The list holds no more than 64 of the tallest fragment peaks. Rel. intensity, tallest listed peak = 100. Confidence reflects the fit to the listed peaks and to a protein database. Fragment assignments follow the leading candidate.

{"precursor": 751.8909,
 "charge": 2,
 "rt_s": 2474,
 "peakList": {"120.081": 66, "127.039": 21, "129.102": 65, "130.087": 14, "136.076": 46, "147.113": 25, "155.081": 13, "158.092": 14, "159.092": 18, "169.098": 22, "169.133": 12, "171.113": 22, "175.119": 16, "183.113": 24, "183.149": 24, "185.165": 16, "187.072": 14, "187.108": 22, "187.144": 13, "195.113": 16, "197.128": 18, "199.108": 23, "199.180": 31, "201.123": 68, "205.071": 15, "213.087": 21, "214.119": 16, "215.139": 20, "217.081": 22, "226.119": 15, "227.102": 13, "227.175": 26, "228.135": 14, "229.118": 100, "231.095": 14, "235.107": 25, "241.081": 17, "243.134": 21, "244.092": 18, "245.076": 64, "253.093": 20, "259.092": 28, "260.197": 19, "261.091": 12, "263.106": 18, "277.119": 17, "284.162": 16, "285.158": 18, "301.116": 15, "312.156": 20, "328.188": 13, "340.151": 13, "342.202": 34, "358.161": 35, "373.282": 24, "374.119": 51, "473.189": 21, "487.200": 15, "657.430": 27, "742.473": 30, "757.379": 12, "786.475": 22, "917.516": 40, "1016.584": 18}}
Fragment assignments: 129.10 is y1-H2O, 130.09 is y1-NH3, 147.11 is y1, 201.12 is a2, 229.12 is b2, 260.20 is y2, 285.16 is internal GNI, 301.12 is internal EGN, 340.15 is b3-H2O, 358.16 is b3, 373.28 is y3, 374.12 is internal DEE, 473.19 is internal DEEV, 487.20 is b4, 657.43 is y6, 786.48 is y7, 917.52 is y8, 1016.58 is y9
Top hit: IDEEVMEGNILLK
Assignment confidence: very strong
Competing matches: none
Formula: C65H111N15O23S | Calculated mass: 1501.7698 Da | Intensity explained: 37% | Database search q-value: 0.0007 | Observed mass: 1501.767 Da

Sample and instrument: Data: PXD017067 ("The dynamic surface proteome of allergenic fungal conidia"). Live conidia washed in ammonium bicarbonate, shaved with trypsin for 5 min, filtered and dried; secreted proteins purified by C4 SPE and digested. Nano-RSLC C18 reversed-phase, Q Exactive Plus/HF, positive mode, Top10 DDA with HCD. Conditions of this sample: organism: Alternaria alternata; material: resting conidia. Digestion was done with trypsin.